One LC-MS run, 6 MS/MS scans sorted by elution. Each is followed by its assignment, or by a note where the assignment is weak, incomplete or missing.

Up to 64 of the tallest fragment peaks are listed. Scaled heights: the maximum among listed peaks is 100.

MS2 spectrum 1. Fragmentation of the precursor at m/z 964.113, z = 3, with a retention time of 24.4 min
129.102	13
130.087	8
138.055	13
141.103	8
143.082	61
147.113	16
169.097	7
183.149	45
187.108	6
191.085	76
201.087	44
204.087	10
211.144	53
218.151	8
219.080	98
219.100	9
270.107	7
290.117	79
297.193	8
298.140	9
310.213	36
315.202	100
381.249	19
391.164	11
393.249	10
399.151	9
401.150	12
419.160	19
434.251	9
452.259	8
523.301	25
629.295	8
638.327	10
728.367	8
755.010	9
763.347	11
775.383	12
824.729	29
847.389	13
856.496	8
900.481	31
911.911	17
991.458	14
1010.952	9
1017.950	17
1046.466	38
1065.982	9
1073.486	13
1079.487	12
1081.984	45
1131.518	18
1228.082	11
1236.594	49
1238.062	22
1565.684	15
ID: SMAEPLVAGPDEKGETSAESEHDAHPAK
Est. probability: 99%
Intensity explained: 80%; Bond coverage: 18 of 27; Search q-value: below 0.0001; Precursor neutral mass: 2889.317 Da; Termini: one end was not made by the enzyme
Fragment ions:
y3	315.20
b2	219.08
b3	290.12
a2	191.09
int. PL	211.14
y24(2+)	1236.59
y21(2+)	1081.98
int. PL-CO	183.15
int. AE	201.09
y20(2+)	1046.47
int. PLV	310.21
y5	523.30
int. PLVA	381.25
b4	419.16
y22(2+)	1131.52
y19(2+)	1017.95
y17(2+)	911.91
y1	147.11
y15	1565.68
y9	991.46
y21-NH3(2+)	1073.49
y16(2+)	847.39
y1-H2O	129.10
y7	775.38
b4-H2O	401.15
a4	391.16
y24-NH3(2+)	1228.08
y6	638.33
y4-H2O	434.25
int. AEP	298.14
int. GPDE	399.15
y2	218.15
b7	728.37
y1-NH3	130.09
y3-H2O	297.19
b6	629.30
y4	452.26
int. PA-CO	141.10
int. PA	169.10
int. GPD	270.11

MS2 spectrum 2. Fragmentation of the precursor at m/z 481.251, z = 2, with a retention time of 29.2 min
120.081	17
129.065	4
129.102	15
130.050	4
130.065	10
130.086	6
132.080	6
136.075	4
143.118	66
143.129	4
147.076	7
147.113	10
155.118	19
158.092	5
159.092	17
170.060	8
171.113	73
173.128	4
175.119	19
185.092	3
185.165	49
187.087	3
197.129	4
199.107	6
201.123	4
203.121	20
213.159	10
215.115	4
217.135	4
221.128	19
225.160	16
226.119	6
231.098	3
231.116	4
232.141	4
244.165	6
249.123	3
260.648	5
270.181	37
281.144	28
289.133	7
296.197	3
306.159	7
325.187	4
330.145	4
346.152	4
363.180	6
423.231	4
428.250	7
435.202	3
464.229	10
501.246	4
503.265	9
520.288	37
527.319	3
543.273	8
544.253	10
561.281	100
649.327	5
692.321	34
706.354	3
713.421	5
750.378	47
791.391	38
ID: AVVMPTMGR
Est. probability: 99%
Intensity explained: 53%; Bond coverage: 7 of 8; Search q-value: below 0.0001; Precursor neutral mass: 960.487 Da; Termini: one end was not made by the enzyme
Fragment ions:
y5	561.28
b2	171.11
a2	143.12
y7	791.39
b3	270.18
y6	692.32
y5(2+)	281.14
int. VM-CO	203.12
y1	175.12
y5-NH3	544.25
y4	464.23
y5-H2O	543.27
int. PT	199.11
y3	363.18
y1-NH3	158.09
int. VM	231.12
y2	232.14
y2-NH3	215.12
int. MPT	330.15
y3-NH3	346.15

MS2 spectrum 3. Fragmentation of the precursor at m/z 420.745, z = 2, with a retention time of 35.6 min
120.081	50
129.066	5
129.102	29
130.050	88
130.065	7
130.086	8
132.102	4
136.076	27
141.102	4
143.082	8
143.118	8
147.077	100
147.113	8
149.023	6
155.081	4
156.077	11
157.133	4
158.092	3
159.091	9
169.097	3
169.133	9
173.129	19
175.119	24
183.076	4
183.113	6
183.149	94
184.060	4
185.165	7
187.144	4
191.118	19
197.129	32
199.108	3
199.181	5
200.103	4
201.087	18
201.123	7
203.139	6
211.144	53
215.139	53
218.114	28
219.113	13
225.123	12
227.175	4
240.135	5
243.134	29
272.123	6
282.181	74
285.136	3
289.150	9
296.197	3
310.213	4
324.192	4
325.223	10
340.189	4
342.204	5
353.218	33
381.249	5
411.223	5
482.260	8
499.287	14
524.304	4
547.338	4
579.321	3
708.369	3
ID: ELVPIAAQ
Est. probability: 95%
Intensity explained: 48%; Bond coverage: 5 of 7; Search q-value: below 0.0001; Precursor neutral mass: 839.475 Da; Termini: one end was not made by the enzyme
Fragment ions:
y1	147.08
y1-NH3	130.05
int. PIA	282.18
a2	215.14
int. PIAA	353.22
b2	243.13
y2	218.11
y2-NH3	201.09
y5	499.29
b2-H2O	225.12
y3	289.15
y5-NH3	482.26
y3-NH3	272.12
int. VPIA	381.25
y1-H2O	129.07
b3	342.20
int. LVP	310.21
y2-H2O	200.10
b3-H2O	324.19

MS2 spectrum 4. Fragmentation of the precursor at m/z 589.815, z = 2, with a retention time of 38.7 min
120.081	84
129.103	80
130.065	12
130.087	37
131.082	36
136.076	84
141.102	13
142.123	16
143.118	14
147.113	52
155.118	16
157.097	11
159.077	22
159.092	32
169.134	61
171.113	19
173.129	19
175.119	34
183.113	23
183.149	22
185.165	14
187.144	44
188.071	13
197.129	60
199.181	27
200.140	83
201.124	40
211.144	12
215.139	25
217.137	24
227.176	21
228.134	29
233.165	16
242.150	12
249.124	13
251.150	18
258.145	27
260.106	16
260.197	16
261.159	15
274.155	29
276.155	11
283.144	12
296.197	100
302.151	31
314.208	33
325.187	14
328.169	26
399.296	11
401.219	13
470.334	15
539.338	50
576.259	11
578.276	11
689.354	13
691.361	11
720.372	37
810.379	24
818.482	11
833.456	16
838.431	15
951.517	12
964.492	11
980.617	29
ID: LTMLGAMQVSK
Est. probability: 80%
Could also be: anything else (20%)
Precursor neutral mass: 1177.615 Da
Fragment ions:
y1-H2O	129.10
b2-H2O	197.13
y1	147.11
a2	187.14
y1-NH3	130.09
y7	720.37
b3-H2O	328.17
b2	215.14
y8	833.46
y9	964.49

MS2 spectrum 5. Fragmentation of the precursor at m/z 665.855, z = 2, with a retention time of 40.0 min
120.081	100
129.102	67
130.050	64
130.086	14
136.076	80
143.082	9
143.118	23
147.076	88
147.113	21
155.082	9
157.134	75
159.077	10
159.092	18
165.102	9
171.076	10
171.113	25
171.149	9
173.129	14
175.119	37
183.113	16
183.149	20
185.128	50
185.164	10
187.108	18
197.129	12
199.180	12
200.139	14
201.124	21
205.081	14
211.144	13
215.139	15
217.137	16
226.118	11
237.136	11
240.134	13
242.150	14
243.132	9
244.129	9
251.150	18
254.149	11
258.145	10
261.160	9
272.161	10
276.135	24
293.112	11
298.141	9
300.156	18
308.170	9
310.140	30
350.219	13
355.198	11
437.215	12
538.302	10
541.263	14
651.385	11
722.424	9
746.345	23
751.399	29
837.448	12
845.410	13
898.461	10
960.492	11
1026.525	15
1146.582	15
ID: LASTLVHLGEYQ
Est. probability: 99%
Intensity explained: 40%; Bond coverage: 7 of 11; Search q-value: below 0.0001; Precursor neutral mass: 1329.695 Da; Termini: one end was not made by the enzyme
Fragment ions:
y1	147.08
Imm-Y	136.08
a2	157.13
y1-NH3	130.05
b2	185.13
y2	310.14
y6	746.35
int. LGE	300.16
y10	1146.58
int. LVH	350.22
y7	845.41
int. HLGE	437.22
y2-NH3	293.11
b3-H2O	254.15
b4-H2O	355.20
b3	272.16
int. HLG	308.17
b7	722.42

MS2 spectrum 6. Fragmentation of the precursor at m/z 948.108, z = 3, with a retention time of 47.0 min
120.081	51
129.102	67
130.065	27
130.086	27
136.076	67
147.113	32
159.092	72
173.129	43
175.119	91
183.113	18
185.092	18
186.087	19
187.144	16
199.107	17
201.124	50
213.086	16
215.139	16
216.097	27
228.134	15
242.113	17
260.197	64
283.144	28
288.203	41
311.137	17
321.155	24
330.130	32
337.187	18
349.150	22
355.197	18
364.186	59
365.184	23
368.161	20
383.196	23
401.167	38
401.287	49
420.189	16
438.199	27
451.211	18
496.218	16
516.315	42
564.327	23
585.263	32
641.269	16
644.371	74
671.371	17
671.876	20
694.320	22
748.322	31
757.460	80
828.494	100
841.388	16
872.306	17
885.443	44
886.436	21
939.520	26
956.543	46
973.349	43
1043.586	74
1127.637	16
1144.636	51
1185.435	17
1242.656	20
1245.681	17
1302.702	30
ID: MDNENMHTPDIGGQGTTSQAIQDIIR
Est. probability: 99%
Intensity explained: 37%; Bond coverage: 14 of 25; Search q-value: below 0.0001; Precursor neutral mass: 2841.302 Da; Termini: one end was not made by the enzyme
Fragment ions:
y7	828.49
y1	175.12
y6	757.46
y5	644.37
y9	1043.59
y10	1144.64
y3	401.29
b8	973.35
y4	516.32
y2	288.20
y12	1302.70
y8-NH3	939.52
int. PDIG	383.20
b7	872.31
y11	1245.68
b10	1185.44
int. IGG	228.13

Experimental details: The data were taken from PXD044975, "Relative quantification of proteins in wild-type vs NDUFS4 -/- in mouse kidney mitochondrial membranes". The origin of the sample is Mus musculus. Experimental condition: material: kidney mitochondrial membranes; genotype: wild type; health: healthy; time: age 4-5 weeks. The digestion used trypsin. MS2 spectra: HCD, acquired on Q Exactive HF.